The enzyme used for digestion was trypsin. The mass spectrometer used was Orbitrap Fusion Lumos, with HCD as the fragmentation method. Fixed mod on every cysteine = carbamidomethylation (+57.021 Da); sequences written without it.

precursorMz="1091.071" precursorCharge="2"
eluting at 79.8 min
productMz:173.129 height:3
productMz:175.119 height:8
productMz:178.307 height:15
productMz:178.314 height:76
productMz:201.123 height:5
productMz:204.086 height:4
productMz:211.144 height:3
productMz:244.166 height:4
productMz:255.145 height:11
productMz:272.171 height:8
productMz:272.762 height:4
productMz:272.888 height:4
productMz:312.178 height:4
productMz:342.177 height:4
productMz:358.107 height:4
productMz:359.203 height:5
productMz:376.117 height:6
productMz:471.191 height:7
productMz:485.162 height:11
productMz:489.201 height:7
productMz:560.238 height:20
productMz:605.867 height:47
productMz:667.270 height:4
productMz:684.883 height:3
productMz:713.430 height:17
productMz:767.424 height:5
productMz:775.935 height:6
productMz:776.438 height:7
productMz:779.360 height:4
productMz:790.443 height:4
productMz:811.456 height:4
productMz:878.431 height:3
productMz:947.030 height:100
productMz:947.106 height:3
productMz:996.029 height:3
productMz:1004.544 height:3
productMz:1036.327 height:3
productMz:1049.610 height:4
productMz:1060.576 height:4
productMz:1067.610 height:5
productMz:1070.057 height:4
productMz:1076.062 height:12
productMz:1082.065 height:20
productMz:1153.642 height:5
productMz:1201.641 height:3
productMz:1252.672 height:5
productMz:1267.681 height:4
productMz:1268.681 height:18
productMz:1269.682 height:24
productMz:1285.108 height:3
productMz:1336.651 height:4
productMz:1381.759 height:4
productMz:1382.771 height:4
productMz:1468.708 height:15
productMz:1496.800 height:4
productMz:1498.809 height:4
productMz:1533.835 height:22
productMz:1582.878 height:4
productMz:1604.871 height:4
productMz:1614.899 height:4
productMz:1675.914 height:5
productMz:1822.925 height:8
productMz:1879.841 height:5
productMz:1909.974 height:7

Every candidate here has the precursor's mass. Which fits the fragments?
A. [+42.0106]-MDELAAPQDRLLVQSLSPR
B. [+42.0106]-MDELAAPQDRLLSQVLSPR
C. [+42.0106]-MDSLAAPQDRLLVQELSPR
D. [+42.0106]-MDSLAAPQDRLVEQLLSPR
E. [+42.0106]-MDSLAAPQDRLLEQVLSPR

[+42.0106]-MDSLAAPQDRLVEQLLSPR (D).

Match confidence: secure, 99%
Peak labels:
175.119	y1
272.171	y2
359.203	y3
713.430	y6
605.867	y10²⁺
775.935	y13²⁺
811.456	y14²⁺
947.030	y17²⁺
1004.544	y18²⁺
376.117	b3
489.201	b4
560.238	b5
1468.708	b13
1822.925	b16
1909.974	b17
255.145	y2-NH3
342.177	y3-NH3
1533.835	y13-NH3
767.424	y13-NH3²⁺
1604.871	y14-NH3
1675.914	y15-NH3
996.029	y18-NH3²⁺
358.107	b3-H2O
471.191	b4-H2O
1082.065	parent-H2O²⁺
173.129	internal SL-CO
201.123	internal SL
776.438	y13²⁺ isotope